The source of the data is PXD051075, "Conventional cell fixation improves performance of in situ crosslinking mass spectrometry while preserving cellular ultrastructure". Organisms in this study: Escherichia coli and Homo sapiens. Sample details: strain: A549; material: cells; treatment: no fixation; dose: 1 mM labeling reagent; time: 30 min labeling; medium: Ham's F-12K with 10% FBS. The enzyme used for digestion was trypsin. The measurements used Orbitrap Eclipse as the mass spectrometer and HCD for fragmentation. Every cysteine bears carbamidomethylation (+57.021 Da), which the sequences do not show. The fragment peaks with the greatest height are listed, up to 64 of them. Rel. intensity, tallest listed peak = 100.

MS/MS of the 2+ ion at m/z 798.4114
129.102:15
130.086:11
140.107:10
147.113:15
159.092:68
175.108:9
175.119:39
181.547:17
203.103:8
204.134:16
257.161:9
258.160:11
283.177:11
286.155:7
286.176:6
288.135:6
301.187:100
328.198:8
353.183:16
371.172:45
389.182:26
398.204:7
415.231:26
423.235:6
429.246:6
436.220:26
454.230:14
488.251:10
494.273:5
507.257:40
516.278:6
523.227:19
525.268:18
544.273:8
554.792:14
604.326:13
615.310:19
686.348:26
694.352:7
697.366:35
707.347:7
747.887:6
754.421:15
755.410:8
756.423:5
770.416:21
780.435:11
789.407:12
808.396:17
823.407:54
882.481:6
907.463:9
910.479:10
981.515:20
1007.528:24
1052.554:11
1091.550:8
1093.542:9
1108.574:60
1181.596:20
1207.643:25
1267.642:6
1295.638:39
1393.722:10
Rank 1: TTWVTK[+56.0262]HAAENPGK
Estimated confidence: highly likely, 90%
Other possibilities: none found
Modified residues: propionylation on K6 | Elemental formula: C71H110N20O22 | Theoretical neutral mass: 1594.8104 Da | Explained intensity: 72% | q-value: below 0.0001 | Taxon: Homo sapiens | Precursor neutral mass: 1594.808 Da
What each peak is: 129.102: y1-H2O, 130.086: y1-NH3, 147.113: y1, 159.092: immonium W, 175.108: a2, 203.103: b2, 204.134: y2, 258.160: internal-WV-CO, 283.177: y3-H2O, 286.155: internal-WV, 286.176: internal-TK[+56.0262], 288.135: internal-TW, 301.187: y3, 371.172: b3-H2O, 389.182: b3, 398.204: y4-NH3, 415.231: y4, 423.235: internal-TK[+56.0262]H, 488.251: b4, 494.273: internal-TK[+56.0262]HA, 544.273: y5, 554.792: y10^2, 604.326: y11^2, 615.310: y6, 686.348: y7, 697.366: y12^2, 747.887: y13^2, 755.410: b6-H2O, 789.407: p-H2O^2, 823.407: y8, 882.481: a7, 910.479: b7, 981.515: b8, 1007.528: y9, 1052.554: b9, 1091.550: y10-NH3, 1108.574: y10, 1181.596: b10, 1207.643: y11, 1267.642: a11, 1295.638: b11, 1393.722: y12